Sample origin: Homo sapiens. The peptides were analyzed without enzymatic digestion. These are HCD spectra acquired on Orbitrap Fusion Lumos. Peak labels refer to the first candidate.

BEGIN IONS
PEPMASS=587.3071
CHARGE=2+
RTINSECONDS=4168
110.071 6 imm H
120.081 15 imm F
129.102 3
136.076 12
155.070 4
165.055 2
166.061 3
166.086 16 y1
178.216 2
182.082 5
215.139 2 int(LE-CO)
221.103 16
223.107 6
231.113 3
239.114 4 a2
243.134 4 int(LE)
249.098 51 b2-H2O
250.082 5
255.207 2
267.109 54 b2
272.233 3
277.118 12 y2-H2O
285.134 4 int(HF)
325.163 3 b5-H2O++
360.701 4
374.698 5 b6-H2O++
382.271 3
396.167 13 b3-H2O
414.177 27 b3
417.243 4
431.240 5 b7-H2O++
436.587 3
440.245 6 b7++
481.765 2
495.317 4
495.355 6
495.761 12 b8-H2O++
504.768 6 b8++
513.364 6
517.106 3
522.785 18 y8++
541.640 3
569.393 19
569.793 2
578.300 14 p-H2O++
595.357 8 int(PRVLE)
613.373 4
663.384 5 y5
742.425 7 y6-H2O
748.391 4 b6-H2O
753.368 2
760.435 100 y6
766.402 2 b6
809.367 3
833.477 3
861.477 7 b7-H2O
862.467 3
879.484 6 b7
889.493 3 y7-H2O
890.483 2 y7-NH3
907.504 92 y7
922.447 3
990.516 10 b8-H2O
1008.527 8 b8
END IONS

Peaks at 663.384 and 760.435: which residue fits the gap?
The match is proline (P): gap 97.051, residue mass 97.053.

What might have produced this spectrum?
EHFPRVLEF (99%)

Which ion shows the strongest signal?
m/z 760.435 = y6; the last 6 residues (PRVLEF), charge 1+.

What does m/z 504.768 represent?
At m/z 504.768 the ion is b8++, which denotes the first 8 residues (EHFPRVLE), charge 2+.

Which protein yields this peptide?
TERF1-interacting nuclear factor 2 (TINF2, Q9BSI4), residues 29 to 37.